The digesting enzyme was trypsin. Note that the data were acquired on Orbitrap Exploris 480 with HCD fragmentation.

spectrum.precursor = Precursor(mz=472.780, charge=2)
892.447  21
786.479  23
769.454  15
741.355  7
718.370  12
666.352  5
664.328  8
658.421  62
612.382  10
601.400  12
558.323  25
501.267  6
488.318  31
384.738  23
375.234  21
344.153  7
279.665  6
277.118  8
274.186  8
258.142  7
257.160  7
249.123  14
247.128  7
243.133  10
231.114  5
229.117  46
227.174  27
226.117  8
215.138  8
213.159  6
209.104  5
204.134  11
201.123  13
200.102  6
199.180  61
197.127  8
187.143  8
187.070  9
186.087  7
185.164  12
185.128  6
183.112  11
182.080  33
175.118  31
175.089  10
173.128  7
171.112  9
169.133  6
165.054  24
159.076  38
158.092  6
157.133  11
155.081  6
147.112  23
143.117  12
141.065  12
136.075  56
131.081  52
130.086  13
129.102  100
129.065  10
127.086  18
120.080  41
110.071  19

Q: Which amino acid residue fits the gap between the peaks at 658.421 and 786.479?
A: The spacing comes out at 128.058. That corresponds to glutamine (Q), residue mass 128.059.

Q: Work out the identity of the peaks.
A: 175.118 y1; 274.186 y2; 375.234 y3; 488.318 y4; 601.400 y5; 658.421 y6; 786.479 y7; 159.076 b2; 344.153 b4; 158.092 y1-17; 257.160 y2-17; 769.454 y7-17; 384.738 y7-18^2+; 141.065 b2-18; 131.081 a2

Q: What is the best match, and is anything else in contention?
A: SAQGILTVR (0.99)

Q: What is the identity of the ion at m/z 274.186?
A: The peak at m/z 274.186 is assigned to y2, which represents the last 2 residues (VR), charge 1+.

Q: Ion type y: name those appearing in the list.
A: y1, y2, y3, y4, y5, y6 and y7.

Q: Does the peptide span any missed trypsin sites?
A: It has none.

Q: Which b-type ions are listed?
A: b2 and b4.